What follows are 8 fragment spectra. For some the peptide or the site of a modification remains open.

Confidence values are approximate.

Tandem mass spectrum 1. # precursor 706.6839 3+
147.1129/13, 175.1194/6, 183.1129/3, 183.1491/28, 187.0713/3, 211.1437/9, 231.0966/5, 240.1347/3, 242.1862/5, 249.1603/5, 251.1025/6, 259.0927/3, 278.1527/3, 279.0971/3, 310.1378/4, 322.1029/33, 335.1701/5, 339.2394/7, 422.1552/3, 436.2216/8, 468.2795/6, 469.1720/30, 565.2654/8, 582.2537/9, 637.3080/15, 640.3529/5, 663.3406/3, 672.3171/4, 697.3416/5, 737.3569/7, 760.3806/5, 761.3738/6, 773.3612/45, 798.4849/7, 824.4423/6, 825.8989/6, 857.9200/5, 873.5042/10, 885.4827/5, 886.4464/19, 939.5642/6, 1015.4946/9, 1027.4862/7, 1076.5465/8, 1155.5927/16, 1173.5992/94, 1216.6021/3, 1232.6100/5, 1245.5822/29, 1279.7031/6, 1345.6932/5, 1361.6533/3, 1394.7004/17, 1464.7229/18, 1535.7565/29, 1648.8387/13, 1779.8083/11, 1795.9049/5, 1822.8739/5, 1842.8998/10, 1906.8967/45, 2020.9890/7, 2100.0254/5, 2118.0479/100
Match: PLKEEYITEEIHAEGTMK (99%)
Modifications: none | Intensity explained: 47% | Precursor neutral mass: 2117.030 Da
Annotation:
147.1129/13 "y1", 175.1194/6 "none", 183.1129/3 "none", 183.1491/28 "a2", 187.0713/3 "none", 211.1437/9 "b2", 231.0966/5 "none", 240.1347/3 "none", 242.1862/5 "none", 249.1603/5 "none", 251.1025/6 "none", 259.0927/3 "none", 278.1527/3 "y2", 279.0971/3 "none", 310.1378/4 "y6-NH3^2+", 322.1029/33 "none", 335.1701/5 "none", 339.2394/7 "b3", 422.1552/3 "internal EEY", 436.2216/8 "y4", 468.2795/6 "b4", 469.1720/30 "none", 565.2654/8 "y5", 582.2537/9 "none", 637.3080/15 "none", 640.3529/5 "none", 663.3406/3 "none", 672.3171/4 "none", 697.3416/5 "none", 737.3569/7 "none", 760.3806/5 "b6", 761.3738/6 "y13^2+", 773.3612/45 "y7", 798.4849/7 "none", 824.4423/6 "none", 825.8989/6 "y14^2+", 857.9200/5 "none", 873.5042/10 "none", 885.4827/5 "none", 886.4464/19 "y8", 939.5642/6 "none", 1015.4946/9 "y9", 1027.4862/7 "none", 1076.5465/8 "none", 1155.5927/16 "none", 1173.5992/94 "none", 1216.6021/3 "none", 1232.6100/5 "b10", 1245.5822/29 "y11", 1279.7031/6 "none", 1345.6932/5 "b11", 1361.6533/3 "none", 1394.7004/17 "none", 1464.7229/18 "b12-H2O", 1535.7565/29 "b13-H2O", 1648.8387/13 "none", 1779.8083/11 "y15", 1795.9049/5 "none", 1822.8739/5 "b16-H2O", 1842.8998/10 "none", 1906.8967/45 "none", 2020.9890/7 "y17", 2100.0254/5 "none", 2118.0479/100 "precursor"

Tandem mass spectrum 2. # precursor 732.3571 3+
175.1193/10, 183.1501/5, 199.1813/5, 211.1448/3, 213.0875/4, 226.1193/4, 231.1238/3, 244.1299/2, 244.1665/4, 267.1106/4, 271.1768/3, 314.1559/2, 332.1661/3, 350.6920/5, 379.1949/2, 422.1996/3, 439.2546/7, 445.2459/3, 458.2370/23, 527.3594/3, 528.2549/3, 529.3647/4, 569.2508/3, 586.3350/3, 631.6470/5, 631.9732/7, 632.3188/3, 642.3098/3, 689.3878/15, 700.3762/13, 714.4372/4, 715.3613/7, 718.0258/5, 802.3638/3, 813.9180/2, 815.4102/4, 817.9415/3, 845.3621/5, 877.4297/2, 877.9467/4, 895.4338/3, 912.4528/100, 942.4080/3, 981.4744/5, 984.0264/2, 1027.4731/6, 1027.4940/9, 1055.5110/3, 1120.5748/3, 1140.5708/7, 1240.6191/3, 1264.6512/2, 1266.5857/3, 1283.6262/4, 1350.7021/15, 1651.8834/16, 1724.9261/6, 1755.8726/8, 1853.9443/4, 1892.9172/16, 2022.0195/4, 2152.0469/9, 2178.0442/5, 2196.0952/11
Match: [Carbamyl]-MKHEFEPLLDPDNKPGER (80%)
Precursor neutral mass: 2194.049 Da
Annotation:
175.1193/10 "y1", 183.1501/5 "internal PL-CO", 199.1813/5 "none", 211.1448/3 "internal PL", 213.0875/4 "internal DP", 226.1193/4 "none", 231.1238/3 "none", 244.1299/2 "none", 244.1665/4 "none", 267.1106/4 "internal HE", 271.1768/3 "none", 314.1559/2 "none", 332.1661/3 "none", 350.6920/5 "y6^2+", 379.1949/2 "none", 422.1996/3 "b3-H2O", 439.2546/7 "internal PLLD", 445.2459/3 "none", 458.2370/23 "y4", 527.3594/3 "none", 528.2549/3 "b8^2+", 529.3647/4 "none", 569.2508/3 "b4", 586.3350/3 "y5", 631.6470/5 "y16^3+", 631.9732/7 "none", 632.3188/3 "none", 642.3098/3 "b10^2+", 689.3878/15 "none", 700.3762/13 "y6", 714.4372/4 "none", 715.3613/7 "none", 718.0258/5 "none", 802.3638/3 "none", 813.9180/2 "y14^2+", 815.4102/4 "y7", 817.9415/3 "none", 845.3621/5 "b6", 877.4297/2 "none", 877.9467/4 "none", 895.4338/3 "y8-NH3", 912.4528/100 "y8", 942.4080/3 "b7", 981.4744/5 "none", 984.0264/2 "none", 1027.4731/6 "y9", 1027.4940/9 "none", 1055.5110/3 "b8", 1120.5748/3 "none", 1140.5708/7 "y10", 1240.6191/3 "none", 1264.6512/2 "none", 1266.5857/3 "b10-NH3", 1283.6262/4 "b10", 1350.7021/15 "y12", 1651.8834/16 "none", 1724.9261/6 "none", 1755.8726/8 "y15", 1853.9443/4 "none", 1892.9172/16 "y16", 2022.0195/4 "none", 2152.0469/9 "none", 2178.0442/5 "none", 2196.0952/11 "none"

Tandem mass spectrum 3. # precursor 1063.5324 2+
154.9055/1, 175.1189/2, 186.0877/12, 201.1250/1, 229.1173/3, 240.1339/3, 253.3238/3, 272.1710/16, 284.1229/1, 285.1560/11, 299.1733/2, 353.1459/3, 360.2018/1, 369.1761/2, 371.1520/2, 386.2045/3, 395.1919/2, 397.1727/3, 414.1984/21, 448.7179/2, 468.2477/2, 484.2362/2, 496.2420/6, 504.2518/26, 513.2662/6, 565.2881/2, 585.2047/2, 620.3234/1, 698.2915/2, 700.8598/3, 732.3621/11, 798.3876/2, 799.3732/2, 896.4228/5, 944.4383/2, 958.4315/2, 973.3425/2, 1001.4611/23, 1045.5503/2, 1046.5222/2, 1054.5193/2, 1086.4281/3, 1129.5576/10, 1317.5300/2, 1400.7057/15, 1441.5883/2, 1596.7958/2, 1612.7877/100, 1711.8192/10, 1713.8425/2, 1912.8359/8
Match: ANVEVPDASIKGPDIDGSAGGR at M+1 (99%)
Modifications: none | Intensity explained: 76% | Precursor neutral mass: 2125.050 Da (M+1 peak)
Annotation:
154.9055/1 "none", 175.1189/2 "y1", 186.0877/12 "b2", 201.1250/1 "internal SI", 229.1173/3 "internal VE", 240.1339/3 "none", 253.3238/3 "none", 272.1710/16 "none", 284.1229/1 "internal PDA", 285.1560/11 "b3", 299.1733/2 "none", 353.1459/3 "none", 360.2018/1 "y4", 369.1761/2 "none", 371.1520/2 "none", 386.2045/3 "a4", 395.1919/2 "none", 397.1727/3 "b4-NH3", 414.1984/21 "b4", 448.7179/2 "none", 468.2477/2 "none", 484.2362/2 "internal PDASI", 496.2420/6 "b5-NH3", 504.2518/26 "y6", 513.2662/6 "b5", 565.2881/2 "y12^2+", 585.2047/2 "none", 620.3234/1 "none", 698.2915/2 "none", 700.8598/3 "y15^2+", 732.3621/11 "y8", 798.3876/2 "y17-NH3^2+", 799.3732/2 "none", 896.4228/5 "none", 944.4383/2 "y10", 958.4315/2 "none", 973.3425/2 "none", 1001.4611/23 "y11", 1045.5503/2 "none", 1046.5222/2 "none", 1054.5193/2 "precursor-NH3^2+", 1086.4281/3 "none", 1129.5576/10 "y12", 1317.5300/2 "none", 1400.7057/15 "y15", 1441.5883/2 "none", 1596.7958/2 "none", 1612.7877/100 "y17", 1711.8192/10 "none", 1713.8425/2 "none", 1912.8359/8 "none"

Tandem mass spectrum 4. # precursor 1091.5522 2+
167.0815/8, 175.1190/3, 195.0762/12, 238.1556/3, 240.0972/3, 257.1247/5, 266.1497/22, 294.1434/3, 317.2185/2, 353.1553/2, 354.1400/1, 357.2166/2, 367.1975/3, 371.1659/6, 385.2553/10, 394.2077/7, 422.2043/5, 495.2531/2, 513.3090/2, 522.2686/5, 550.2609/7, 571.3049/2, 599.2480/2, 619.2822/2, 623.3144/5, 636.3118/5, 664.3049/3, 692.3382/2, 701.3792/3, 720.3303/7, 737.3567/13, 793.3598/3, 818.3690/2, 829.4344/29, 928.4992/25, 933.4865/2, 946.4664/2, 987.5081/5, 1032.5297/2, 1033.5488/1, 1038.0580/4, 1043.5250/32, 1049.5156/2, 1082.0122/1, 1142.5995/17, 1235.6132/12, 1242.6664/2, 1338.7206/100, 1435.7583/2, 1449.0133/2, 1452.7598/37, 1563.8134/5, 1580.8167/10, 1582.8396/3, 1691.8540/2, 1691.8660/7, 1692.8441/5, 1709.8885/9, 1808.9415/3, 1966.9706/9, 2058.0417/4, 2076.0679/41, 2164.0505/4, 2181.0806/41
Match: none found
Precursor neutral mass: 2181.090 Da

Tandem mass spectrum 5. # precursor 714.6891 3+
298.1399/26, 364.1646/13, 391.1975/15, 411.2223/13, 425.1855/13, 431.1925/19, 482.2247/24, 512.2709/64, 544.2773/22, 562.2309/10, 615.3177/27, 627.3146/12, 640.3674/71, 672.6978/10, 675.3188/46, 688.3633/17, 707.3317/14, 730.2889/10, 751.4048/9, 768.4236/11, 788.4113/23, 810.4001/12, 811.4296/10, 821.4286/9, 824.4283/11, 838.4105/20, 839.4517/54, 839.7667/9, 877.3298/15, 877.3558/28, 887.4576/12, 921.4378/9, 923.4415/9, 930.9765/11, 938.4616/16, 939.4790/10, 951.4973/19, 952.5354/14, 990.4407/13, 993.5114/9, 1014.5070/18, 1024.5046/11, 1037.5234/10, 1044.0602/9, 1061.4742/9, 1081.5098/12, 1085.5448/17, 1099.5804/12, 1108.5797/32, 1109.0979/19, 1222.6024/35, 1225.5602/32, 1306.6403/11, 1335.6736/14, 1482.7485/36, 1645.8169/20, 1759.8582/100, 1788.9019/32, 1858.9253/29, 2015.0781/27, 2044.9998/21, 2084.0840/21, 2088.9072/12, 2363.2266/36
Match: FNAATIAVQGSGWGWLGYDK at M+1 (75%)
Precursor neutral mass: 2141.045 Da (M+1 peak)
Annotation:
298.1399/26 "none", 364.1646/13 "none", 391.1975/15 "y6^2+", 411.2223/13 "none", 425.1855/13 "none", 431.1925/19 "none", 482.2247/24 "y4", 512.2709/64 "none", 544.2773/22 "none", 562.2309/10 "none", 615.3177/27 "none", 627.3146/12 "y18^3+", 640.3674/71 "none", 672.6978/10 "none", 675.3188/46 "none", 688.3633/17 "none", 707.3317/14 "none", 730.2889/10 "none", 751.4048/9 "none", 768.4236/11 "none", 788.4113/23 "none", 810.4001/12 "y15-NH3^2+", 811.4296/10 "none", 821.4286/9 "none", 824.4283/11 "none", 838.4105/20 "y7", 839.4517/54 "none", 839.7667/9 "none", 877.3298/15 "none", 877.3558/28 "none", 887.4576/12 "none", 921.4378/9 "none", 923.4415/9 "none", 930.9765/11 "none", 938.4616/16 "none", 939.4790/10 "none", 951.4973/19 "none", 952.5354/14 "none", 990.4407/13 "none", 993.5114/9 "none", 1014.5070/18 "none", 1024.5046/11 "none", 1037.5234/10 "none", 1044.0602/9 "none", 1061.4742/9 "none", 1081.5098/12 "y9", 1085.5448/17 "none", 1099.5804/12 "none", 1108.5797/32 "none", 1109.0979/19 "none", 1222.6024/35 "none", 1225.5602/32 "y11", 1306.6403/11 "none", 1335.6736/14 "none", 1482.7485/36 "none", 1645.8169/20 "none", 1759.8582/100 "none", 1788.9019/32 "none", 1858.9253/29 "none", 2015.0781/27 "none", 2044.9998/21 "none", 2084.0840/21 "none", 2088.9072/12 "none", 2363.2266/36 "none"

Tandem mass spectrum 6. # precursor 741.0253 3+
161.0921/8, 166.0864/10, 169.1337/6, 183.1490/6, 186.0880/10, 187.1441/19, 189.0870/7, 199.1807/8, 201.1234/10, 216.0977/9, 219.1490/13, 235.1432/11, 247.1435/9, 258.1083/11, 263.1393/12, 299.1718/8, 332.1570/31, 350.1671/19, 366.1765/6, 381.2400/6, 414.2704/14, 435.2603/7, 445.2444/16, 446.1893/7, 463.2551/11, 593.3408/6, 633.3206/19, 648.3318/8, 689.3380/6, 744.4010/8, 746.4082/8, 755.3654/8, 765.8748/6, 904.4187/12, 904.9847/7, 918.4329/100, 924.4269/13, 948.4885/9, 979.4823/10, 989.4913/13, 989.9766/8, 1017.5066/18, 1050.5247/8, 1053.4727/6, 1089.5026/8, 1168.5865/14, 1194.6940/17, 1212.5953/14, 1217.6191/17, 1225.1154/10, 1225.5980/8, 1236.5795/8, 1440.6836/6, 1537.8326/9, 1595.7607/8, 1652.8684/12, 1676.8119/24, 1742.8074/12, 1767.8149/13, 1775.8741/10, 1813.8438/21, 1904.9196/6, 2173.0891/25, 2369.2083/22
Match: TSQEVFVM[Oxidation]APHSKDPSIQGF (80%)
Precursor neutral mass: 2220.054 Da
Annotation:
161.0921/8 "a2", 166.0864/10 "y1", 169.1337/6 "none", 183.1490/6 "none", 186.0880/10 "none", 187.1441/19 "none", 189.0870/7 "b2", 199.1807/8 "none", 201.1234/10 "none", 216.0977/9 "none", 219.1490/13 "none", 235.1432/11 "none", 247.1435/9 "none", 258.1083/11 "none", 263.1393/12 "none", 299.1718/8 "none", 332.1570/31 "none", 350.1671/19 "none", 366.1765/6 "none", 381.2400/6 "none", 414.2704/14 "none", 435.2603/7 "none", 445.2444/16 "none", 446.1893/7 "b4", 463.2551/11 "none", 593.3408/6 "none", 633.3206/19 "y12-H2O^2+", 648.3318/8 "y6", 689.3380/6 "none", 744.4010/8 "none", 746.4082/8 "none", 755.3654/8 "none", 765.8748/6 "none", 904.4187/12 "none", 904.9847/7 "none", 918.4329/100 "none", 924.4269/13 "none", 948.4885/9 "none", 979.4823/10 "none", 989.4913/13 "none", 989.9766/8 "none", 1017.5066/18 "none", 1050.5247/8 "none", 1053.4727/6 "none", 1089.5026/8 "b10-NH3", 1168.5865/14 "none", 1194.6940/17 "none", 1212.5953/14 "y11", 1217.6191/17 "none", 1225.1154/10 "none", 1225.5980/8 "none", 1236.5795/8 "none", 1440.6836/6 "b13-H2O", 1537.8326/9 "none", 1595.7607/8 "none", 1652.8684/12 "none", 1676.8119/24 "y15", 1742.8074/12 "none", 1767.8149/13 "none", 1775.8741/10 "y16", 1813.8438/21 "none", 1904.9196/6 "y17", 2173.0891/25 "none", 2369.2083/22 "none"

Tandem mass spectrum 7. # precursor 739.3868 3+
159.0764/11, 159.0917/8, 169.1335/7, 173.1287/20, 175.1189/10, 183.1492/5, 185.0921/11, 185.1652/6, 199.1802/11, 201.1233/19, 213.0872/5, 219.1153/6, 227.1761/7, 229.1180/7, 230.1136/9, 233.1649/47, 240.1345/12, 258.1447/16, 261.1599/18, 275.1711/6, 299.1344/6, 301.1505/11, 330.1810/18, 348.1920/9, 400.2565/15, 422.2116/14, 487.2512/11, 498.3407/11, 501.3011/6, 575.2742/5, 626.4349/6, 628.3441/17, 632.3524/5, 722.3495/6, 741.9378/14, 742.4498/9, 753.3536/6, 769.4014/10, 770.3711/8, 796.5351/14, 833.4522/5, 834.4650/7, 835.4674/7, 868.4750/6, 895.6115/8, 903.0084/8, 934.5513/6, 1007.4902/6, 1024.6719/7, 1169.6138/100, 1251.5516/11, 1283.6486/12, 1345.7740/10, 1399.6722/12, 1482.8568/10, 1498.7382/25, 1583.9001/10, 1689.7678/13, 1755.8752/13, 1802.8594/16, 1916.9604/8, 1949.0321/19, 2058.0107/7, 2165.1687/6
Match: FISIGSIVDDPGFVHMTPGVK (99%)
Modifications: none | Intensity explained: 40% | Precursor neutral mass: 2215.139 Da
Annotation:
159.0764/11 "none", 159.0917/8 "none", 169.1335/7 "none", 173.1287/20 "none", 175.1189/10 "none", 183.1492/5 "none", 185.0921/11 "none", 185.1652/6 "none", 199.1802/11 "none", 201.1233/19 "none", 213.0872/5 "none", 219.1153/6 "none", 227.1761/7 "none", 229.1180/7 "none", 230.1136/9 "none", 233.1649/47 "a2", 240.1345/12 "internal SIG-H2O", 258.1447/16 "internal SIG", 261.1599/18 "b2", 275.1711/6 "none", 299.1344/6 "none", 301.1505/11 "none", 330.1810/18 "b3-H2O", 348.1920/9 "b3", 400.2565/15 "y4", 422.2116/14 "none", 487.2512/11 "none", 498.3407/11 "none", 501.3011/6 "y5", 575.2742/5 "none", 626.4349/6 "none", 628.3441/17 "none", 632.3524/5 "none", 722.3495/6 "none", 741.9378/14 "none", 742.4498/9 "none", 753.3536/6 "none", 769.4014/10 "y7", 770.3711/8 "none", 796.5351/14 "none", 833.4522/5 "none", 834.4650/7 "none", 835.4674/7 "none", 868.4750/6 "y8", 895.6115/8 "none", 903.0084/8 "none", 934.5513/6 "none", 1007.4902/6 "none", 1024.6719/7 "none", 1169.6138/100 "y11", 1251.5516/11 "none", 1283.6486/12 "none", 1345.7740/10 "none", 1399.6722/12 "y13", 1482.8568/10 "none", 1498.7382/25 "y14", 1583.9001/10 "none", 1689.7678/13 "none", 1755.8752/13 "y17", 1802.8594/16 "none", 1916.9604/8 "none", 1949.0321/19 "none", 2058.0107/7 "none", 2165.1687/6 "none"

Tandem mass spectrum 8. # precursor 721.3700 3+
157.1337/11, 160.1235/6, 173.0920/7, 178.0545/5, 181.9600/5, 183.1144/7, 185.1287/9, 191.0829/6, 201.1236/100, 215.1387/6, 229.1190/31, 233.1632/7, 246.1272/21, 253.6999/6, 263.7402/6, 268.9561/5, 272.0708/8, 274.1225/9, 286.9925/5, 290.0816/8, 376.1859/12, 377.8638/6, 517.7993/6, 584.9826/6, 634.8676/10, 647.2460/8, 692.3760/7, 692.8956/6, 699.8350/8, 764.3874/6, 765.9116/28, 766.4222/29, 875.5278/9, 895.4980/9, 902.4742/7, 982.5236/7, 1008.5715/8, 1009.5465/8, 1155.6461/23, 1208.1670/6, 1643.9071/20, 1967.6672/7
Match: DLEC[Carbamidomethyl]LFDIFLETVKQYK at M+1 (99%)
Modifications: carbamidomethylation on C4 | Intensity explained: 60% | Precursor neutral mass: 2161.088 Da (M+1 peak)
Annotation:
157.1337/11 "none", 160.1235/6 "none", 173.0920/7 "none", 178.0545/5 "none", 181.9600/5 "none", 183.1144/7 "none", 185.1287/9 "none", 191.0829/6 "none", 201.1236/100 "a2", 215.1387/6 "none", 229.1190/31 "b2", 233.1632/7 "none", 246.1272/21 "internal C[Carbamidomethyl]L-CO", 253.6999/6 "none", 263.7402/6 "none", 268.9561/5 "none", 272.0708/8 "internal EC[Carbamidomethyl]-H2O", 274.1225/9 "internal C[Carbamidomethyl]L", 286.9925/5 "none", 290.0816/8 "internal EC[Carbamidomethyl]", 376.1859/12 "internal LFD", 377.8638/6 "none", 517.7993/6 "none", 584.9826/6 "none", 634.8676/10 "y10^2+", 647.2460/8 "none", 692.3760/7 "y11^2+", 692.8956/6 "none", 699.8350/8 "none", 764.3874/6 "none", 765.9116/28 "y12^2+", 766.4222/29 "none", 875.5278/9 "none", 895.4980/9 "y7", 902.4742/7 "y14^2+", 982.5236/7 "none", 1008.5715/8 "y8", 1009.5465/8 "none", 1155.6461/23 "y9", 1208.1670/6 "none", 1643.9071/20 "y13", 1967.6672/7 "none"

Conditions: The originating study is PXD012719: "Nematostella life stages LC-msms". Sample organism: Nematostella vectensis. Digestion of the proteins employed trypsin. Analysis was carried out on Q Exactive. Processing: isotope clusters collapsed and converted to charge 1; other peaks left as measured.